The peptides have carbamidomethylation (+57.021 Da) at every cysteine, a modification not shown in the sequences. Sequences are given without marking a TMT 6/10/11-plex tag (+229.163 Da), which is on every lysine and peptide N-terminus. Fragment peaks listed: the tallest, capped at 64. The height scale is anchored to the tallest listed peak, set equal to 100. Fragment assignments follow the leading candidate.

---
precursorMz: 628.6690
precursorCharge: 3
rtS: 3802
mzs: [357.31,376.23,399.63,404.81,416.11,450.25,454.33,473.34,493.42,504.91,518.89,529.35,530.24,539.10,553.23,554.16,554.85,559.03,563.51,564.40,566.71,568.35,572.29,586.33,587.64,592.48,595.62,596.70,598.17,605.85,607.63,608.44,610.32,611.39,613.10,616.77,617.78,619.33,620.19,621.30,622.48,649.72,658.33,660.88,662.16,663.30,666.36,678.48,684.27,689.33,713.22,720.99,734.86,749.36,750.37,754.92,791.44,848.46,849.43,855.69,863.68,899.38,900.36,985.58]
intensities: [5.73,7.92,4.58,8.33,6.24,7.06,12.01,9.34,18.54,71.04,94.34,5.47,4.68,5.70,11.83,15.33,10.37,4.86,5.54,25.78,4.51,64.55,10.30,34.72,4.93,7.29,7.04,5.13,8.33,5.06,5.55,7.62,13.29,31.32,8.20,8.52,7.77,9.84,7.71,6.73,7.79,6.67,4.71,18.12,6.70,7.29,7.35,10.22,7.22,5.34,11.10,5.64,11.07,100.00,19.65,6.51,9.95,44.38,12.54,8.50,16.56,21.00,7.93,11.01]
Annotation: 529.35 (y4+); 586.33 (y5+); 749.36 (y6+); 848.46 (y7+); 985.58 (y8+); 493.42 (y8++); 666.36 (y10++); 454.33 (b2+); 553.23 (b3+); 713.22 (b4+); 899.38 (b5+); 518.89 (b6++); 678.48 (b9++); 734.86 (b10++); 791.44 (b11++); 855.69 (b12++); 568.35 (b7++ or y5-H2O+); 750.37 (y6+ iso1); 849.43 (y7+ iso1); 900.36 (b5+ iso1)
Interpretation: SHVCWHVYGLLQR
Est. probability: 0.99
Modifications: only the fixed ones
Molecular formula: C83[13C]4H131N24[15N]O20S
Matched intensity: 54%
Neutral mass: 1882.985 Da

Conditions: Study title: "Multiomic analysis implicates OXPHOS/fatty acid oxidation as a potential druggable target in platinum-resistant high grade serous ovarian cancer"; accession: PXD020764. The sample derives from Homo sapiens. Digested with trypsin. Tandem mass spectra were obtained on Orbitrap Fusion by means of CID fragmentation. Fragment tolerance: 0.5 m/z.